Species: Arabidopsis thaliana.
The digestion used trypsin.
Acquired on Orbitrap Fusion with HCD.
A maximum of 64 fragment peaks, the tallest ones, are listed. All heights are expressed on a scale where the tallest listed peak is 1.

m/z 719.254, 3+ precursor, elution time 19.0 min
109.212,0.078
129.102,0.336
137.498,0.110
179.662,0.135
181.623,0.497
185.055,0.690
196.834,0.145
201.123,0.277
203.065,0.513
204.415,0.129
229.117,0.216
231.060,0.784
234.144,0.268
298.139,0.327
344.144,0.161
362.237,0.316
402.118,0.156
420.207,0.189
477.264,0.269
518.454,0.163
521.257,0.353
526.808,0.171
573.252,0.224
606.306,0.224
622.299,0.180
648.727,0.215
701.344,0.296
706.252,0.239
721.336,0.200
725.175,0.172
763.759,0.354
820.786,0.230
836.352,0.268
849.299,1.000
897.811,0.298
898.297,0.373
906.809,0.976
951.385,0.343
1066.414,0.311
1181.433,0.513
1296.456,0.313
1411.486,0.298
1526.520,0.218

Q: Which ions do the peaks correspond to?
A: 234.144 = y2 +SK; 362.237 = y3 +K; 181.623 = y3++; 477.264 = y4 +D; 606.306 = y5 +E; 721.336 = y6 +D; 836.352 = y7 +D; 951.385 = y8 +D; 1066.414 = y9 +D; 1181.433 = y10 +D; 1296.456 = y11 +D; 648.727 = y11++; 1411.486 = y12 +D; 706.252 = y12++; 1526.520 = y13 +D; 763.759 = y13++; 820.786 = y14++ +N; 849.299 = y15++ +G; 906.809 = y16++ +D; 231.060 = b2 +DD; 344.144 = b3 +L; 129.102 = y1-H2O; 897.811 = y16-H2O++; 898.297 = y16-NH3++; 203.065 = a2; 201.123 = int(DL-CO); 229.117 = int(DL)

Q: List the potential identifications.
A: DDLDGNDDDDDDDDEDKSK (confidence 99%)

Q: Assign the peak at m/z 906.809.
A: m/z 906.809 is due to y16++, that is, the last 16 residues (DGNDDDDDDDDEDKSK), charge 2+.

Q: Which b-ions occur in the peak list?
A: b2 and b3.